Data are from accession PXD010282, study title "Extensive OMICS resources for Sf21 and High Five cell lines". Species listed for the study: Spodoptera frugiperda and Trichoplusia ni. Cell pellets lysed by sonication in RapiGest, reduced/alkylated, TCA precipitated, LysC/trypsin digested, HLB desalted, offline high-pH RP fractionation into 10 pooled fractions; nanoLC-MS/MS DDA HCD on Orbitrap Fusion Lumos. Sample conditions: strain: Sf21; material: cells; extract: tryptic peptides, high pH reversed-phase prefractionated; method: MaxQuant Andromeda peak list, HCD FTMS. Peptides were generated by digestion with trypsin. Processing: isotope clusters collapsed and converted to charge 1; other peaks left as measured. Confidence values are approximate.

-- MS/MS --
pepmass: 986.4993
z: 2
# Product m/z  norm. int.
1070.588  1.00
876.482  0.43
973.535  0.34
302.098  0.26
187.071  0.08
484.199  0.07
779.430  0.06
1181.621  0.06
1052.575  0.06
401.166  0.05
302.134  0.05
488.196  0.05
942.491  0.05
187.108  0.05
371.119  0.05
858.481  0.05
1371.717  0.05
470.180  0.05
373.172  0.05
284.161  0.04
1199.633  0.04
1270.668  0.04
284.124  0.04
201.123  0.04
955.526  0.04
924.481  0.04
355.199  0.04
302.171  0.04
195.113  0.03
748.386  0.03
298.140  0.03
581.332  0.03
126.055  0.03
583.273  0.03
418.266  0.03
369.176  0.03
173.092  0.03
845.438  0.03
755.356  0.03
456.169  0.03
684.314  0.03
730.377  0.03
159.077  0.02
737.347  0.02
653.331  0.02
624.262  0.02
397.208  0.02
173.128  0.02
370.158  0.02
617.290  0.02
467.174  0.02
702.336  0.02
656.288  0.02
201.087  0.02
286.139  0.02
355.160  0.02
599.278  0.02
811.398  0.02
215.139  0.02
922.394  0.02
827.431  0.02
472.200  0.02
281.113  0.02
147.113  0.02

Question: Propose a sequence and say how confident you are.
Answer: DADVSLTAEPPPPTYGTLK
How sure: 99%

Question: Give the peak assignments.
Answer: 1070.588 y10, 876.482 y8, 973.535 y9, 302.098 b3, 187.071 b2, 779.430 y7, 1181.621 y11-H2O, 1052.575 y10-H2O, 401.166 b4, 302.134 int(DVS), 488.196 b5, 187.108 int(VS), 1371.717 y13, 373.172 a4, 284.161 int(SLT-H2O), 1199.633 y11, 1270.668 y12, 284.124 int(DVS-H2O), 201.123 int(SL), 955.526 y9-H2O, 302.171 int(SLT), 195.113 int(PP), 298.140 int(AEP), 581.332 y5, 583.273 b6-H2O, 418.266 y4, 173.092 int(TA), 755.356 b8-H2O, 684.314 b7-H2O, 159.077 a2, 653.331 int(PPPPTY), 173.128 int(SL-CO), 617.290 int(PPTYGT), 702.336 b7, 201.087 int(AE), 286.139 int(ADV), 215.139 int(LT), 147.113 y1